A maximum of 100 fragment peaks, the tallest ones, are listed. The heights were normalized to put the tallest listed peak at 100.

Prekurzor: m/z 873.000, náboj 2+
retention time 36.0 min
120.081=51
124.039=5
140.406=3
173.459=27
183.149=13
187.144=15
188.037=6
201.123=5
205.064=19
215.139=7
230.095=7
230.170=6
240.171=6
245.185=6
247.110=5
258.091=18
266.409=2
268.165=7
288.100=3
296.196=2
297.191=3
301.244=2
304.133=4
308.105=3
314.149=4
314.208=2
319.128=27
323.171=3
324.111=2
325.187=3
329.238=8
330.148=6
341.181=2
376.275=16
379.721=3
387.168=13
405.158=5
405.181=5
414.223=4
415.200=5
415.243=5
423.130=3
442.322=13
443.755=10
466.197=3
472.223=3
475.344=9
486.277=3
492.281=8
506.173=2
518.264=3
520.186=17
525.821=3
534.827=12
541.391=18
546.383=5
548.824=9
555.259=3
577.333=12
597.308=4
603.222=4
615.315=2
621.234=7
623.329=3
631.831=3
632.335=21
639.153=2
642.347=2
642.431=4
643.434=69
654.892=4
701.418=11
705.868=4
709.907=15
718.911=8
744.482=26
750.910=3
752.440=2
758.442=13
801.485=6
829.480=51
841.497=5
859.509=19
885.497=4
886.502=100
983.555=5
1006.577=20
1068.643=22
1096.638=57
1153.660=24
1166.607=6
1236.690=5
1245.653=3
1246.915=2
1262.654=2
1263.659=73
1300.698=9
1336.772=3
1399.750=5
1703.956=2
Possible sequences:
- [TMT6plex]-VLVC[Carbamidomethyl]GAGPIGM[Oxidation]VTLL (0.99)
Modifications: a TMT 6/10/11-plex tag on the N-terminus, carbamidomethylation on C4 and oxidation on M11; Theoretical neutral mass: 1743.9830 Da; Matched intensity: 35%; Cleavages seen: 12 of 14; Protein: Sorbitol dehydrogenase (SORD, Q00796); Protein positions: 176-190; Organism: Homo sapiens; Termini: one end was not made by the enzyme; Order not fixed by the main ion series: V12-T13
Annotated peaks: 230.17 (whole tag); 245.19 (y2); 268.17 (internal GPI); 296.20 (internal VTL-H2O); 301.24 (a1); 304.13 (internal GM[Oxidation]V); 314.21 (internal VTL); 325.19 (internal GPIG); 329.24 (b1); 405.18 (internal GM[Oxidation]VT); 415.20 (internal PIGM[Oxidation]); 442.32 (b2); 541.39 (b3); 615.32 (internal PIGM[Oxidation]VT); 701.42 (b4); 758.44 (b5); 801.49 (a6); 829.48 (b6); 886.50 (b7); 983.56 (b8); 1068.64 (a9); 1096.64 (b9); 1153.66 (b10); 1236.69 (b11-CH4SO); 1300.70 (b11)

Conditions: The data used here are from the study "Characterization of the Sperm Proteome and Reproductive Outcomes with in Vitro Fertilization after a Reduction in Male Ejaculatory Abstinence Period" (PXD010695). The sample was taken from Homo sapiens. The sample: material: sperm from semen; clinical group: normal. The digest was prepared with trypsin. Instrument: Orbitrap Fusion; fragmentation: HCD.